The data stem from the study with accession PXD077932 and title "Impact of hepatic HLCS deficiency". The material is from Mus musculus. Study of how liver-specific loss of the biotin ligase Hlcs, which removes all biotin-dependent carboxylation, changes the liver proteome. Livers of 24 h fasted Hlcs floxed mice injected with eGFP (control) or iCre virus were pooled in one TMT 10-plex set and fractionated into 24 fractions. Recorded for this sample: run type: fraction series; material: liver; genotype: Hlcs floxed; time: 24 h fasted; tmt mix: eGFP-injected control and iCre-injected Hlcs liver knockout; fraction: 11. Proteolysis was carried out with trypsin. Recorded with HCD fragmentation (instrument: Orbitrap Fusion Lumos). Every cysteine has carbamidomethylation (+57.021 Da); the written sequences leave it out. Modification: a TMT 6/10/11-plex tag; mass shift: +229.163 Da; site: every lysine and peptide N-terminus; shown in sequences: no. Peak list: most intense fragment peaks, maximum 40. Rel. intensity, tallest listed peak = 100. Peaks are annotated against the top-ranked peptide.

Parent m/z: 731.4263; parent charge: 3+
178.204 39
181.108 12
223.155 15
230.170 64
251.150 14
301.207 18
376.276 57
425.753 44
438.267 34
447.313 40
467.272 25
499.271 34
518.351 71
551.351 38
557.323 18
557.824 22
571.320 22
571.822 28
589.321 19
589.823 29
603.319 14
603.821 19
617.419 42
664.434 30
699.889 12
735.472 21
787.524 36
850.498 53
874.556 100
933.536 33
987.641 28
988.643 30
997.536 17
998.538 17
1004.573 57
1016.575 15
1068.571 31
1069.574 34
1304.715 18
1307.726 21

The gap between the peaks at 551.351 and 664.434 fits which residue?
Subtraction gives 113.083, which matches the residue mass of leucine or isoleucine (L/I) (113.084).

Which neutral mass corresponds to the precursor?
That works out to 2191.257 Da: (m/z − 1.00728) × 3.

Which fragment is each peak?
376.276	y1 +K
447.313	y2 +A
518.351	y3 +A
617.419	y4 +V
787.524	y6 +GL
874.556	y7 +S
987.641	y8 +I
301.207	b1 +A
438.267	b2 +H
551.351	b3 +L
664.434	b4 +L
735.472	b5 +A
850.498	b6 +D
425.753	b6(2+)
997.536	b7 +M[Oxidation]
499.271	b7(2+)
1068.571	b8 +A
603.319	b9(2+) +H
933.536	b7-CH4SO
1004.573	b8-CH4SO
223.155	internal HL-CO
251.150	internal HL
230.170	whole tag
603.821	b9(2+) iso1
988.643	y8 iso1
998.538	b7 iso1
1069.574	b8 iso1

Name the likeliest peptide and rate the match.
AHLLADM[Oxidation]AHISGLVAAK
Confidence in the match: 99%

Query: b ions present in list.
b1, b2, b3, b4, b5, b6, b7, b8 and b9.

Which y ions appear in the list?
y1, y2, y3, y4, y6, y7 and y8.